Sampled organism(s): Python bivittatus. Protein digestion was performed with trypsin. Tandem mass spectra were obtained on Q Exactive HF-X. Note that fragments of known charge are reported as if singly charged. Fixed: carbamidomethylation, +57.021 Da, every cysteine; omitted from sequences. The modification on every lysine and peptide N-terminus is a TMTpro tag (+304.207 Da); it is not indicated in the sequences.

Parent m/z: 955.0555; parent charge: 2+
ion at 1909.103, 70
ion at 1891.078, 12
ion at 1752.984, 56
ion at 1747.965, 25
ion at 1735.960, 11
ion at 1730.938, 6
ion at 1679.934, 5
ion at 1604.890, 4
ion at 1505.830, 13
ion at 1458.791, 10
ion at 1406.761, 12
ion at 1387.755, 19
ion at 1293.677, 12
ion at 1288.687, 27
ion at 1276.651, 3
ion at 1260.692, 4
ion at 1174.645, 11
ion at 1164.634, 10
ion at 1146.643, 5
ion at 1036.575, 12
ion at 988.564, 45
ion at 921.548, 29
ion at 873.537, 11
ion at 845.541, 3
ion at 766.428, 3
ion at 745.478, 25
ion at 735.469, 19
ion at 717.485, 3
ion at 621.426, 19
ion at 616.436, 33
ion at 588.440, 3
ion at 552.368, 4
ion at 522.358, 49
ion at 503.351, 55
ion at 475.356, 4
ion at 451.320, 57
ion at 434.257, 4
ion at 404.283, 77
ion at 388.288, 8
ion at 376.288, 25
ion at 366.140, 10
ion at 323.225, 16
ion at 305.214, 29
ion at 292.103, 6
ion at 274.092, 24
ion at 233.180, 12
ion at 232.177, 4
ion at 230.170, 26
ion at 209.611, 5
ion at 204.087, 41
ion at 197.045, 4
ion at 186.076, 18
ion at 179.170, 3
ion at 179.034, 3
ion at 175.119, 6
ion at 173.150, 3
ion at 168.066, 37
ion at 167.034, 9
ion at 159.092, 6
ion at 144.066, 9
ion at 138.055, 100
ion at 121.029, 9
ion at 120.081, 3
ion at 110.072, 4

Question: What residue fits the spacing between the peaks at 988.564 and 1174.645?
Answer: The interval measures 186.081 and matches tryptophan (W), residue mass 186.079.

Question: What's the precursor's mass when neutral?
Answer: Subtract 1.00728 from the m/z and multiply the result by 2: 1908.096 Da.

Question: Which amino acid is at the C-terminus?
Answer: Lysine (K)

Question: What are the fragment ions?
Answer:
ion	m/z
y1 +K	451.320
y2 +A	522.358
y3 +V	621.426
y4 +N	735.469
y5 +W	921.548
y6 +D	1036.575
y7 +Q	1164.634
y8 +E	1293.677
y9 +I	1406.761
y10 +V	1505.830
b1 +V	404.283
b2 +V	503.351
b3 +I	616.436
b4 +E	745.478
b5 +Q	873.537
b6 +D	988.564
b7 +W	1174.645
b8 +N	1288.687
b9 +V	1387.755
b10 +A	1458.791
y8-NH3	1276.651
a1	376.288
a2	475.356
a3	588.440
a4	717.485
a5	845.541
a7	1146.643
a8	1260.692
precursor	1909.103
W immonium	159.092
cleaved tag	305.214

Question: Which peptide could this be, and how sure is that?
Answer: {"VVIEQDWNVAK": 0.99}

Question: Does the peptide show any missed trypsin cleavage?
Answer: No missed sites.

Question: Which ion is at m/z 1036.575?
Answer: The annotation at m/z 1036.575 is y6, which stands for the last 6 residues (DWNVAK), charge 1+.

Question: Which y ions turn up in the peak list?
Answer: y1, y2, y3, y4, y5, y6, y7, y8, y9 and y10.

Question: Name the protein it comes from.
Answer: Obscurin-like (LOC103049927, A0A9F5IZZ2), residues 674 to 684.